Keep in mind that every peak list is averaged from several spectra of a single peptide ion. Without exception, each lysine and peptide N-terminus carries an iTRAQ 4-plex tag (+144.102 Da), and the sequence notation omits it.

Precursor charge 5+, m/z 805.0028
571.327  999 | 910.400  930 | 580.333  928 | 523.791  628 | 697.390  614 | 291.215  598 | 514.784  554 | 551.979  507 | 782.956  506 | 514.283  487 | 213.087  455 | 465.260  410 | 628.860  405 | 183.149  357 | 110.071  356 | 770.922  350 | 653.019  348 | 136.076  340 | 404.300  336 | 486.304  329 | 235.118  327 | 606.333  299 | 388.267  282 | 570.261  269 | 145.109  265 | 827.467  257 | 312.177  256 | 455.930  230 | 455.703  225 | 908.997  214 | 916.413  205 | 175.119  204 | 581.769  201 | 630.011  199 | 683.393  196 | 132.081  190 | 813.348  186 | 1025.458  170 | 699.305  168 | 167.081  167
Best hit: EGRPVYISLPHFLYASPDVSEPIDGLNPNEEEHR (highly likely, 90%)
PTMs: only the fixed ones | Molecular formula: C177[13C]3H270N47[15N]O57 | Theoretical neutral mass: 4019.9775 Da | Share of listed intensity explained: 74% | Cleavages seen: 15 of 33
Fragment assignments:
571.327  999 b9-H2O 2+ | 910.400  930 y7 | 580.333  928 b9 2+ | 523.791  628 b8 2+ | 697.390  614 b11 2+ | 291.215  598 none | 514.784  554 b8-H2O 2+ | 551.979  507 b13 3+ | 782.956  506 none | 514.283  487 b12 3+ | 213.087  455 int. PD | 465.260  410 b11 3+ | 628.860  405 b10 2+ | 183.149  357 none | 110.071  356 immonium H | 770.922  350 b12 2+ | 653.019  348 none | 136.076  340 immonium Y | 404.300  336 none | 486.304  329 none | 235.118  327 int. PH | 606.333  299 b14 3+ | 388.267  282 none | 570.261  269 y4 | 145.109  265 intact tag | 827.467  257 b13 2+ | 312.177  256 y2 | 455.930  230 none | 455.703  225 y7 2+ | 908.997  214 b14 2+ | 916.413  205 none | 175.119  204 y1 | 581.769  201 none | 630.011  199 b15 3+ | 683.393  196 b5 | 132.081  190 none | 813.348  186 y6 | 1025.458  170 none | 699.305  168 y5 | 167.081  167 none

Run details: Organism of origin: Plasmodium falciparum. Fragmentation: HCD.